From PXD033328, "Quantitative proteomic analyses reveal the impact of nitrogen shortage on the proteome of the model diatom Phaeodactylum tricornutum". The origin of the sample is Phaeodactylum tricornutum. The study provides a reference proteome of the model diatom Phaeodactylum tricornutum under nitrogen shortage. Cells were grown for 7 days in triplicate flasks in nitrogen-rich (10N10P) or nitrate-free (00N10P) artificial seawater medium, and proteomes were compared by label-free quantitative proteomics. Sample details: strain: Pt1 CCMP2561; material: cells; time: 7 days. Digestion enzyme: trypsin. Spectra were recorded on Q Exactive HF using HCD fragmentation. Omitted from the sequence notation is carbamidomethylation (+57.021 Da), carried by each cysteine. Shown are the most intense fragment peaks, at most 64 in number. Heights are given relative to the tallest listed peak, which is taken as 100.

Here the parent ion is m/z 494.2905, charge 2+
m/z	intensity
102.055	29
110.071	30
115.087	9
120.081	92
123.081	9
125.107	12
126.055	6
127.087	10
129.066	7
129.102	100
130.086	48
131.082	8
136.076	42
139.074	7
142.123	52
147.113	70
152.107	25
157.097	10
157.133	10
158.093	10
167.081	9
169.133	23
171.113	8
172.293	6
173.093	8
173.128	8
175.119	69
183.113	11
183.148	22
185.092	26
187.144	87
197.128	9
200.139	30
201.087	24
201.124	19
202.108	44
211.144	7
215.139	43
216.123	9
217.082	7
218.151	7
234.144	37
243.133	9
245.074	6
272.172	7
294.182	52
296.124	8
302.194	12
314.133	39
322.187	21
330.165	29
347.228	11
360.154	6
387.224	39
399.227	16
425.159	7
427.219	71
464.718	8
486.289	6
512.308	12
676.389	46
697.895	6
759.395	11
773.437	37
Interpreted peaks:
102.06 → imm E
129.10 → y1-H2O
130.09 → y1-NH3
147.11 → y1
187.14 → a2
197.13 → b2-H2O
215.14 → b2
234.14 → y2
294.18 → b3-H2O
296.12 → int(PSE-H2O)
314.13 → int(PSE)
330.17 → int(SEL)
347.23 → y3
387.22 → y7²⁺
399.23 → b4
427.22 → int(PSEL)
676.39 → y6
773.44 → y7
Call: LTPSELISK, firm
PTMs: none
Chemical formula: C44H78N10O15
Matched intensity: 50%
Bond coverage: 6 of 8
From protein: Uncharacterized protein (PTTT1_LOCUS260, A0A8J9WZ15)
Protein positions: 165-173
Species: Phaeodactylum tricornutum
Measured neutral mass: 986.566 Da